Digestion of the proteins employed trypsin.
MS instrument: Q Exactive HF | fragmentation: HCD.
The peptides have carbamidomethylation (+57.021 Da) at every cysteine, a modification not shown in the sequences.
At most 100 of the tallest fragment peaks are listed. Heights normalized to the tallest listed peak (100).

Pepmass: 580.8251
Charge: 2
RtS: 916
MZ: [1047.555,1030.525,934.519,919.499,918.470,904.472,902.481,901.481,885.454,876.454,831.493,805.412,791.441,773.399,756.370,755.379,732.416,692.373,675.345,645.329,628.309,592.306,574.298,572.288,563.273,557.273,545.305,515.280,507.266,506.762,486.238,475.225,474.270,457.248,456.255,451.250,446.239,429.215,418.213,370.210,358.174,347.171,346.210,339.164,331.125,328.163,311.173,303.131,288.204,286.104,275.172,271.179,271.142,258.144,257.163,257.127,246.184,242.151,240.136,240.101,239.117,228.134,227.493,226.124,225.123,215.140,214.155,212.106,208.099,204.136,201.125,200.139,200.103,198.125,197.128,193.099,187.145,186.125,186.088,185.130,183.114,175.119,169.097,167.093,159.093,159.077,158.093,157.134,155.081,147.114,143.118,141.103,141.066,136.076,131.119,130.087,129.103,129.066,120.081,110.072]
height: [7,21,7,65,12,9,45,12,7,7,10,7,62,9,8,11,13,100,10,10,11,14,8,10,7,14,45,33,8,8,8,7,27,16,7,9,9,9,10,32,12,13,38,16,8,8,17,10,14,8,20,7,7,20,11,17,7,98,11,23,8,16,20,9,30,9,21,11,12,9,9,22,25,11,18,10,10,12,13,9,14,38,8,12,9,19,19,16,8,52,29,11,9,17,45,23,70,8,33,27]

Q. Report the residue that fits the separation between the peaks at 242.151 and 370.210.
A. That is a gap of 128.059, so it matches glutamine (Q) (residue mass 128.059).

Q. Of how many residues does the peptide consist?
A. 10 amino acid residues.

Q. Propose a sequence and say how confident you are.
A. IQQVFAQAQK
How sure: 99%

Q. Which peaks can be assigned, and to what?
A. {"120.081": "imm(F)", "129.103": "y1-H2O", "130.087": "y1-NH3", "147.114": "y1", "200.103": "int(AQ)", "200.139": "int(QV-CO)", "214.155": "a2", "225.123": "b2-NH3", "228.134": "int(QV)", "242.151": "b2", "257.127": "int(QQ)", "257.163": "y2-H2O", "258.144": "y2-NH3", "271.142": "int(AQA)", "275.172": "y2", "328.163": "int(QAQ)", "346.210": "y3", "347.171": "int(FAQ)", "370.210": "b3", "418.213": "int(FAQA)", "446.239": "int(QVFA)", "456.255": "y4-H2O", "457.248": "y4-NH3", "474.270": "y4", "545.305": "y5", "675.345": "y6-NH3", "692.373": "y6", "791.441": "y7", "902.481": "y8-NH3", "919.499": "y8", "1030.525": "y9-NH3", "1047.555": "y9"}

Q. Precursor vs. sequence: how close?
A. The theoretical value, m/z 580.8248, yields a relative error of +0.6 ppm.

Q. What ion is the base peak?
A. At m/z 692.373 the ion is y6, which denotes the last 6 residues (FAQAQK), charge 1+.

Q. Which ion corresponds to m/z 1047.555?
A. At m/z 1047.555 the ion is y9, which denotes the last 9 residues (QQVFAQAQK), charge 1+.

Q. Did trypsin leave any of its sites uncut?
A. Zero.